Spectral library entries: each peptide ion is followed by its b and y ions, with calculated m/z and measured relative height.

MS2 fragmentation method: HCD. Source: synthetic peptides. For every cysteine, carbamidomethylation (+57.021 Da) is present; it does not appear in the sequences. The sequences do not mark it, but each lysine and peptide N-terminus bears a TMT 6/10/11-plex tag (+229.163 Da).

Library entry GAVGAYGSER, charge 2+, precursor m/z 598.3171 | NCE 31
- 175.119[999] <y1>
- 287.192[130] <b1>
- 304.162[30] <y2>
- 358.229[280] <b2>
- 448.215[40] <y4>
- 457.297[320] <b3>
- 514.319[220] <b4>
- 585.356[729] <b5>
- 611.278[110] <y5>
- 739.337[519] <y7>
- 748.419[320] <b6>
- 805.441[340] <b7>
- 838.405[250] <y8>
- 892.473[280] <b8>
- 909.442[170] <y9>
- 1021.515[629] <b9>

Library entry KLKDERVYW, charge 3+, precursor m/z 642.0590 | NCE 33
- 205.097[70] <y1>
- 294.218[30] <b1^2>
- 368.160[30] <y2>
- 529.389[20] <b3^2>
- 586.902[999] <b4^2>
- 623.330[60] <y4>
- 651.423[70] <b5^2>
- 669.374[30] <y8^2>
- 752.373[390] <y5>

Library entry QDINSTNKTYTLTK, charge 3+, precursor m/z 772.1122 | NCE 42
- 358.229[340] <b1>
- 376.276[410] <y1>
- 473.256[999] <b2>
- 477.323[320] <y2>
- 586.340[140] <b3>
- 590.407[140] <y3>
- 656.916[20] <y7^2>
- 680.385[50] <b8^2>
- 691.455[160] <y4>
- 700.383[180] <b4>
- 713.937[20] <y8^2>
- 730.909[40] <b9^2>
- 787.415[70] <b5>
- 812.441[30] <b10^2>
- 854.518[90] <y5>
- 862.965[20] <b11^2>
- 864.998[10] <y11^2>
- 888.462[40] <b6>
- 921.540[30] <y12^2>
- 955.566[80] <y6>
- 1002.505[60] <b7>

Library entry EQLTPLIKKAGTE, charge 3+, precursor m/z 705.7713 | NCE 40
- 148.060[50] <y1>
- 359.213[797] <b1>
- 487.271[999] <b2>
- 546.345[101] <y6^2>
- 600.355[706] <b3>
- 602.887[121] <y7^2>
- 691.445[333] <b8^2>
- 701.403[919] <b4>
- 707.955[696] <y9^2>
- 734.425[333] <y5>
- 758.479[282] <y10^2>
- 815.021[91] <y11^2>
- 879.050[131] <y12^2>
- 911.540[242] <b6>
- 1024.624[121] <b7>
- 1091.682[172] <y6>
- 1204.767[71] <y7>
- 1414.903[151] <y9>

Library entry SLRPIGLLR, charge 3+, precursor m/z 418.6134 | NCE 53
- 175.119[929] <y1>
- 288.203[110] <y2>
- 293.697[70] <b3^2>
- 317.202[999] <b1>
- 342.224[30] <b4^2>
- 398.766[10] <b5^2>
- 401.287[40] <y3>
- 427.276[50] <b6^2>
- 430.286[310] <b2>
- 458.309[280] <y4>
- 571.393[120] <y5>
- 668.445[160] <y6>